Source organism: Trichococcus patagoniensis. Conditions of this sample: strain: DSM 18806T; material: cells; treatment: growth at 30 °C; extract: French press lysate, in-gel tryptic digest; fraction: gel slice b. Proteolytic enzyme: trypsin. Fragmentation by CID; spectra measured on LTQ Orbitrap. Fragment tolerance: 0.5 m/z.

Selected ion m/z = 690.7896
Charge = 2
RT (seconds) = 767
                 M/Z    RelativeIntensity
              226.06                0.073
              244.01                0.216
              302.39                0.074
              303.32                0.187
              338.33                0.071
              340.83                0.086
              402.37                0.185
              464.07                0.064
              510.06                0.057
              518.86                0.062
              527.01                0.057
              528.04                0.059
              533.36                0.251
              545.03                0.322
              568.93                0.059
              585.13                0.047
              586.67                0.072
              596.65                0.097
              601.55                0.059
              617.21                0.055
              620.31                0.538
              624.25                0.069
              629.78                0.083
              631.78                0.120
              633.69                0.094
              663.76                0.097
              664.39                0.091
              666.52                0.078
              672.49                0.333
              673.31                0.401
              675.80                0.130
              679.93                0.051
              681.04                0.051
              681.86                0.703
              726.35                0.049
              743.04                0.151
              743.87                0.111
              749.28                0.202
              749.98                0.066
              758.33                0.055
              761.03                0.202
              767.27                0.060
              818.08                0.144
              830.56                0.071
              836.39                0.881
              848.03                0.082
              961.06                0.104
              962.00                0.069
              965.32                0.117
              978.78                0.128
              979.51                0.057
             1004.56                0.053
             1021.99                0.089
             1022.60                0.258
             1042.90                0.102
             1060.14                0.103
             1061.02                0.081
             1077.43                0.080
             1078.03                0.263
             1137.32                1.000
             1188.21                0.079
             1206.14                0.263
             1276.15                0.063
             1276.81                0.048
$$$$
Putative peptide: NEDGESESMVQR
Certainty: 0.99
Modifications: none; Monoisotopic mass: 1379.5623 Da; Precursor error: +1.7 ppm; Order taken from the database: none
Peak identities: {"1137.32": "y10", "836.39": "y7", "681.86": "parent-18^2+", "620.31": "y5", "545.03": "b5", "1206.14": "b11", "1022.60": "y9", "533.36": "y4", "244.01": "b2", "749.28": "y6", "761.03": "b7", "303.32": "y2", "402.37": "y3", "743.04": "b7-18", "965.32": "y8", "633.69": "y11^2+", "340.83": "b3-18", "848.03": "b8", "226.06": "b2-18", "528.04": "b5-17", "527.01": "b5-18", "1004.56": "y9-18"}